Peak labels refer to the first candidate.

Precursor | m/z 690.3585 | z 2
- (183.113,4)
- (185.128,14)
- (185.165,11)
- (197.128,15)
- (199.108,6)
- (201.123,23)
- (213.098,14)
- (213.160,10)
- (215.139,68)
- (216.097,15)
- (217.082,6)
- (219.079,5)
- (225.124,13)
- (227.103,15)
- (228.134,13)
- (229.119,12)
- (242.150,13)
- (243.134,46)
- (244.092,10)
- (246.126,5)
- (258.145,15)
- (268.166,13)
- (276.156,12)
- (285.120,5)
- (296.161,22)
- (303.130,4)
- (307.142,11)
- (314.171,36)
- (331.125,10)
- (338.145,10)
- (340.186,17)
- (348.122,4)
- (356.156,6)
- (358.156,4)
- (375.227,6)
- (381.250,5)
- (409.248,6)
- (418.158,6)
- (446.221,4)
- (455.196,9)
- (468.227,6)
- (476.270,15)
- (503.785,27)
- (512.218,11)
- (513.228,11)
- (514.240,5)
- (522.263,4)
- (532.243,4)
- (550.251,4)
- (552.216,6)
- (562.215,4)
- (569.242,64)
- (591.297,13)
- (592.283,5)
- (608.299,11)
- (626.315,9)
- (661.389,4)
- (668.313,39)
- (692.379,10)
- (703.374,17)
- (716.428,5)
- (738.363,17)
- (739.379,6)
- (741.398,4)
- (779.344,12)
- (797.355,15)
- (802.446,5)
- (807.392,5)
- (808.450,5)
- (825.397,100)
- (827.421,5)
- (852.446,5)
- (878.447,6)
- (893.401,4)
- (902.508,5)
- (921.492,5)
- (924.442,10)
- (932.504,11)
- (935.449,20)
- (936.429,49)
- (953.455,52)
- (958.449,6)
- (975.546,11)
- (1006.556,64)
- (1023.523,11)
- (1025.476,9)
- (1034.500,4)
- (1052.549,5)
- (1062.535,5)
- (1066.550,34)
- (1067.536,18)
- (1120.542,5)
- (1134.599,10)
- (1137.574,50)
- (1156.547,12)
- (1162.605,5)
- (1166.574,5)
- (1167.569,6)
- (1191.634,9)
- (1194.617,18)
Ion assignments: [(276.156, "y(2)"), (375.227, "y(3)"), (476.270, "y(4)"), (591.297, "y(5)"), (738.363, "y(6)"), (825.397, "y(7)"), (953.455, "y(8)"), (1137.574, "y(10)"), (243.134, "b(2)"), (314.171, "b(3)"), (258.145, "y(2)-H2O"), (807.392, "y(7)-H2O"), (935.449, "y(8)-H2O"), (936.429, "y(8)-NH3"), (468.227, "y(8)-H2O^2+"), (1120.542, "y(10)-NH3"), (225.124, "b(2)-H2O"), (296.161, "b(3)-H2O"), (409.248, "b(4)-H2O"), (215.139, "a(2)"), (183.113, "int(TV-H2O)"), (185.128, "int(LA)"), (201.123, "int(TV)"), (216.097, "int(QS)"), (217.082, "int(DT)"), (229.119, "int(VQ(deam))"), (242.150, "int(LQ)")]
Call: ELALQSFDTVQ(deam)K (confidence 0.99)
Modified residues: deamidation on Q11
Chemical formula: C61H98N14O22
Calculated mass: 1378.6980 Da
Mass error: +3.2 ppm
Share of listed intensity explained: 45%
Protein match: ATP-dependent DNA helicase DDX31 (DDX31, Q9H8H2)
Taxon: Homo sapiens
Residues whose order the peaks leave open: E1-L2, Q11-K12

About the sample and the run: The sample was sourced from Homo sapiens. Sample conditions: run type: fraction series; material: cell lysate tryptic digest; method: 2D SCX-RP UHPLC-MS/MS, long gradients; fraction: SCX 10 mM salt step. Peptides were generated by digestion with trypsin. Fragmentation used: HCD.